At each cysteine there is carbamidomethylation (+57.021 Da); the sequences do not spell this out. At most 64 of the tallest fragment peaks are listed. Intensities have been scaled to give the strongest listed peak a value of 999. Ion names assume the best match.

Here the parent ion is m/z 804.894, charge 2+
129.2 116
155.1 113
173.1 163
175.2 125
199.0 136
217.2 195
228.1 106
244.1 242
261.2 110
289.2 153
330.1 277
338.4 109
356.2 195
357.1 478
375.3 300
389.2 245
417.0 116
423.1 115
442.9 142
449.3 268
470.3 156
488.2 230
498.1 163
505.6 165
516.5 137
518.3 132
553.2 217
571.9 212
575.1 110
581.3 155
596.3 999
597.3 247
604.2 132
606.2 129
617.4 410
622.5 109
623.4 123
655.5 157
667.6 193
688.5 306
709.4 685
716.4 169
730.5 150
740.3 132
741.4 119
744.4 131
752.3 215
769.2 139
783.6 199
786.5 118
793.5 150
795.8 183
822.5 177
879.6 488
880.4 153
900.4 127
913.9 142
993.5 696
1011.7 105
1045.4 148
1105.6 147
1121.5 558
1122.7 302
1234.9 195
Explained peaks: 175.2 (y1); 228.1 (b3-H2O); 289.2 (y2); 357.1 (b4-H2O); 375.3 (b4); 449.3 (y3); 470.3 (b5-H2O); 488.2 (b5); 596.3 (y4); 597.3 (y4 M+1); 709.4 (y5); 730.5 (b7); 795.8 (precursor-H2O^2); 822.5 (y6); 879.6 (y7); 880.4 (y7 M+1); 900.4 (b9); 993.5 (y8); 1121.5 (y9); 1122.7 (y9 M+1); 1234.9 (y10)
Proposed sequence: SASELQNGIIFCNR
P(correct): 0.99
PTMs: only the fixed ones
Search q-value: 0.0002
Stretches of unproven order: S1-E4

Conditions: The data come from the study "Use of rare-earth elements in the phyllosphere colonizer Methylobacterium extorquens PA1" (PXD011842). The specimen is from Methylorubrum extorquens PA1. Conditions of this sample: strain: PA1; material: bacterial cells. Digestion was done with trypsin. Fragment spectra were generated by HCD and measured on Orbitrap Fusion. Fragment masses are of low resolution, good to about 0.5 m/z.